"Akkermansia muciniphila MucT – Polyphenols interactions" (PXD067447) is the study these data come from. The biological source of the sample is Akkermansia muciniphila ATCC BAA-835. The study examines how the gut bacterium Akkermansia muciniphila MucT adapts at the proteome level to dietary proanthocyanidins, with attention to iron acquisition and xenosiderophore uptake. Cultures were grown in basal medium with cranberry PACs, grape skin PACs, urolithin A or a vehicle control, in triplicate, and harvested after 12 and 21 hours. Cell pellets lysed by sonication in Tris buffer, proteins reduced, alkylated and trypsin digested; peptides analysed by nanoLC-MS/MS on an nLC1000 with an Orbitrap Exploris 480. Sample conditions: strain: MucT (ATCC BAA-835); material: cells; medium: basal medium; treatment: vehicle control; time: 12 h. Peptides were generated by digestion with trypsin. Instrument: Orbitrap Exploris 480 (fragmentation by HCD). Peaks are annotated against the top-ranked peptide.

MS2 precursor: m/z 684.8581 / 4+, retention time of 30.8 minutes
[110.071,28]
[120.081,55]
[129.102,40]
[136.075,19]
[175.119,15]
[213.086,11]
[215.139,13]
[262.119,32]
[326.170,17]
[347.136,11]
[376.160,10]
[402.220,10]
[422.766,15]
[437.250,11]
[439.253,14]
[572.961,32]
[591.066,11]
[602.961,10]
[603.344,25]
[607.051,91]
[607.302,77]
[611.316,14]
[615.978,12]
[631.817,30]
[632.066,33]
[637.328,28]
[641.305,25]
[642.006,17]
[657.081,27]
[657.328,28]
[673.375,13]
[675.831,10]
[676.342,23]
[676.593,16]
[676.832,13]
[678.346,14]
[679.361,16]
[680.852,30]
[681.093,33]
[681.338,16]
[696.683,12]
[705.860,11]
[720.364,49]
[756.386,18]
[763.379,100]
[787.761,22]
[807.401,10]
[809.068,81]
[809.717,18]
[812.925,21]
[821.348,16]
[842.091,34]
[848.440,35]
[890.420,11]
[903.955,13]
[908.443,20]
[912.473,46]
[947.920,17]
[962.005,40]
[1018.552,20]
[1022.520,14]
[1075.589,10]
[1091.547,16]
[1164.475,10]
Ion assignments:
175.119,y1 +R
437.250,y7++
637.328,y11++
705.860,y12++ +H
756.386,y13++ +T
812.925,y14++ +L
848.440,y15++ +A
912.473,y16++ +Q
962.005,y17++ +V
1018.552,y18++ +L
679.361,y18+++
787.761,y21+++ +PDL
591.066,y21++++
262.119,b2 +FN
376.160,b3 +N
903.955,y16-NH3++
326.170,int PDL
439.253,int PDLL
110.071,imm(H)
120.081,imm(F)
ID: FNNPDLLVQALTHPSTDSKPETRR - high
Calculated monoisotopic mass: 2735.3991 Da
Precursor mass error: +1.5 ppm
Share of listed intensity explained: 29%
Bond coverage: 12 of 23
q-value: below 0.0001
From protein: Ribonuclease 3 (rnc, B2UPF8)
Position in protein: 14-37
Taxon: Akkermansia muciniphila
Observed mass: 2735.403 Da